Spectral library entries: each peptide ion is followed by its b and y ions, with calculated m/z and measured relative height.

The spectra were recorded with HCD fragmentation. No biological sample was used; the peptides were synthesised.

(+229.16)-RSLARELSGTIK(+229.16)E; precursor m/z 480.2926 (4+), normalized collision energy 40
505.32/100(y2)  650.88/23(b10²⁺)  600.36/18(b9²⁺)  148.06/16(y1)
618.40/16(y3)  434.26/12(b10³⁺)  591.04/9(b12³⁺)  400.57/8(b9³⁺)
707.42/8(b11²⁺)  314.86/7(b6³⁺)  193.64/6(b1²⁺)  271.85/5(b5³⁺)
471.79/5(b6²⁺)  571.85/5(b8²⁺)  381.57/4(b8³⁺)  407.27/4(b5²⁺)
719.45/3(y4)  776.47/3(y5)  237.16/2(b2²⁺)  329.22/2(b4²⁺)
352.56/2(b7³⁺)  471.95/2(b11³⁺)  528.33/2(b7²⁺)  657.42/1(b4)
723.43/1(y11²⁺)  766.95/1(y12²⁺)

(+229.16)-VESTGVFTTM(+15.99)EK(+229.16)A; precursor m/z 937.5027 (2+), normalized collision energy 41
458.28/100(b2)  703.38/100(b5)  329.24/93(b1)  802.45/67(b6)
447.31/63(y2)  545.31/50(b3)  949.52/34(b7)  646.36/33(b4)
576.36/29(y3)  1050.57/14(b8)  1151.61/7(b9)  925.49/3(y6)

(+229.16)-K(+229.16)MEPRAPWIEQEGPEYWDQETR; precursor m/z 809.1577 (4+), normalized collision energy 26
652.03/100(b12³⁺)  671.03/97(b13³⁺)  746.40/56(b15³⁺)  834.37/54(y6)
609.01/53(b11³⁺)  612.27/52(y9²⁺)  1006.05/50(b13²⁺)  977.53/46(b12²⁺)
648.29/37(y5)  566.33/36(b10³⁺)  848.98/36(b10²⁺)  640.78/30(y10²⁺)
913.01/26(b11²⁺)  997.44/26(y7)  533.27/23(y4)  784.46/18(b9²⁺)
1119.09/16(b15²⁺)  1223.53/16(y9)  1280.55/16(y10)  276.17/12(y2)
901.12/10(b18³⁺)  424.26/9(b3²⁺)  523.31/9(b9³⁺)  499.22/8(y7²⁺)
727.92/8(b8²⁺)  405.21/6(y3)  847.51/6(b3)  1126.48/6(y8)
1200.62/6(b16²⁺)  417.69/5(y6²⁺)  703.38/5(b14³⁺)  705.30/5(y11²⁺)
1409.60/5(y11)  175.12/4(y1)  769.33/4(y12²⁺)  862.78/4(b17³⁺)
986.82/4(b20³⁺)  485.62/3(b8³⁺)  586.35/2(b6²⁺)  833.85/2(y13²⁺)
943.81/2(b19³⁺)  1020.50/2(b21³⁺)  1194.06/2(y19²⁺)  294.22/1(b1²⁺)
391.24/1(b6³⁺)

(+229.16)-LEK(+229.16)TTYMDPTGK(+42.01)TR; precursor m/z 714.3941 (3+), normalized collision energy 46
701.39/100(y6)  175.12/38(y1)  472.30/21(b2)  343.25/20(b1)
516.33/10(b5²⁺)  720.89/10(b8²⁺)  503.29/7(y4)  276.17/6(y2)
597.86/6(b6²⁺)  465.80/5(b4²⁺)  604.34/5(y5)  415.28/4(b3²⁺)
446.27/2(y3)  663.38/1(b7²⁺)  816.42/1(y7)  829.55/1(b3)
947.46/1(y8)

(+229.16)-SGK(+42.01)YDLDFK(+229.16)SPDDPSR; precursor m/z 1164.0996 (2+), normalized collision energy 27
359.20/100(y3)  474.23/23(y4)  1050.53/15(b7)  822.42/12(b5)
1277.67/9(y9)  686.31/4(y6)  175.12/3(y1)  544.33/3(b3)
753.39/3(y11²⁺)  773.34/3(y7)  985.00/3(b13²⁺)  1505.78/3(y11)
1969.00/3(b13)  317.20/2(b1)  639.34/2(y9²⁺)  707.39/2(b4)
935.50/2(b6)  1853.97/2(b12)

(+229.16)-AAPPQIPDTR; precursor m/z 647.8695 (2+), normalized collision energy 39
276.17/100(y2)  372.24/40(b2)  301.21/28(b1)  923.49/16(y8)
694.41/13(b5)  175.12/8(y1)  1019.57/7(b8)  807.49/6(b6)
469.30/5(b3)  488.25/5(y4)  826.44/5(y7)  994.53/5(y9)
462.25/3(y8²⁺)  601.33/2(y5)  413.72/1(y7²⁺)